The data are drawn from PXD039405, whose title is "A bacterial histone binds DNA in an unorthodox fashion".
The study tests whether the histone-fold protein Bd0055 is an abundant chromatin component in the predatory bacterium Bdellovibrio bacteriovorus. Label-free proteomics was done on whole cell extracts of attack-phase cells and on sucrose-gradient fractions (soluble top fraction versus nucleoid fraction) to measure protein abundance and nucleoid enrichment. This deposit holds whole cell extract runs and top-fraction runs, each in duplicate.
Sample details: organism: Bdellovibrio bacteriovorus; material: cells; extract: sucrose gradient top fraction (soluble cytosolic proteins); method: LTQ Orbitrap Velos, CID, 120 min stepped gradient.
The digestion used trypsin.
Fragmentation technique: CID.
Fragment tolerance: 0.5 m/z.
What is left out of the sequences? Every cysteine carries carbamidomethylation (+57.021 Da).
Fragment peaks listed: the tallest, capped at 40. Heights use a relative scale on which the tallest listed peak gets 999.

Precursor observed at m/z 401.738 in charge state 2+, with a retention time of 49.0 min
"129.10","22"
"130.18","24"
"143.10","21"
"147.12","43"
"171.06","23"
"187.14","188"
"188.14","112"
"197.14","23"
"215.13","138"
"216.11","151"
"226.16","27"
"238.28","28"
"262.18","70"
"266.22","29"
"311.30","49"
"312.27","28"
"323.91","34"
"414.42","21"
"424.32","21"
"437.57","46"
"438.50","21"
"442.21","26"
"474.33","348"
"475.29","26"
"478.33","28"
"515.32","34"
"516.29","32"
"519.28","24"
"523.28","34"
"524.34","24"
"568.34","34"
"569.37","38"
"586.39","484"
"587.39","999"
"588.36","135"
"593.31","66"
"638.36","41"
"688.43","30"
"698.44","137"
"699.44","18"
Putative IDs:
  NTLLVDK 99%
Chemical formula: C35H63N9O12 | Share of listed intensity explained: 56% | Cleavages seen: 6 of 6 | Protein's organism: Bdellovibrio bacteriovorus | Measured neutral mass: 801.461 Da | Residues the ladder does not order: none
Annotation: 129.10 (y1-H2O); 130.18 (y1-NH3); 147.12 (y1); 216.11 (b2); 262.18 (y2); 311.30 (b3-H2O); 424.32 (b4-H2O); 442.21 (b4); 474.33 (y4); 475.29 (y4 iso1); 523.28 (b5-H2O); 569.37 (y5-H2O); 587.39 (y5); 588.36 (y5 iso1); 638.36 (b6-H2O); 688.43 (y6)